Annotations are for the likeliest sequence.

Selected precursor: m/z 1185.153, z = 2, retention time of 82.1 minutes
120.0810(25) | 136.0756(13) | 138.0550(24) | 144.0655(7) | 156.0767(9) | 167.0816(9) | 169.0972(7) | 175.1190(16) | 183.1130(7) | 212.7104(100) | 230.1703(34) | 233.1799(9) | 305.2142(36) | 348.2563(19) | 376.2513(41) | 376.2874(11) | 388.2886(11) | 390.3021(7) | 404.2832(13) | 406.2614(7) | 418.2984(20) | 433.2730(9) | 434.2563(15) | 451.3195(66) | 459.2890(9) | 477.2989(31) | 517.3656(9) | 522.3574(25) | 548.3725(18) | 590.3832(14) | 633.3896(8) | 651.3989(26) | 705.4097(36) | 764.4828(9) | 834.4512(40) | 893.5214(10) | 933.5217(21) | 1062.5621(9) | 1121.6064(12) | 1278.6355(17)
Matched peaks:
| m/z | ion |
|---|---|
| 451.3195 | y1 |
| 522.3574 | y2 |
| 651.3989 | y3 |
| 764.4828 | y4 |
| 893.5214 | y5 |
| 376.2513 | b1 |
| 477.2989 | b2 |
| 590.3832 | b3 |
| 705.4097 | b4 |
| 834.4512 | b5 |
| 933.5217 | b6 |
| 1062.5621 | b7 |
| 1278.6355 | b9 |
| 633.3896 | y3-H2O |
| 459.2890 | b2-H2O |
| 348.2563 | a1 |
| 305.2142 | intact tag |
Rank 1: (tmtpro)-ATIDEVETDVVEIEAK(tmtpro) (confidence 99%)
Formula: C91[13C]14H175N19[15N]4O37; Share of listed intensity explained: 51%; Cleavages seen: 13 of 15; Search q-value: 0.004; Neutral mass: 2368.291 Da

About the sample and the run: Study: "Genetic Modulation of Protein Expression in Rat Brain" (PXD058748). The sample was taken from Rattus norvegicus. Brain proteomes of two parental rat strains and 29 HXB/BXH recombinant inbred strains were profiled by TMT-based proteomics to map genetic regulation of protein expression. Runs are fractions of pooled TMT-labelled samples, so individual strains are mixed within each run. Sample details: material: whole brain. The sample was digested using trypsin. Mass spectrometer: Orbitrap Fusion. Fragmentation method: HCD.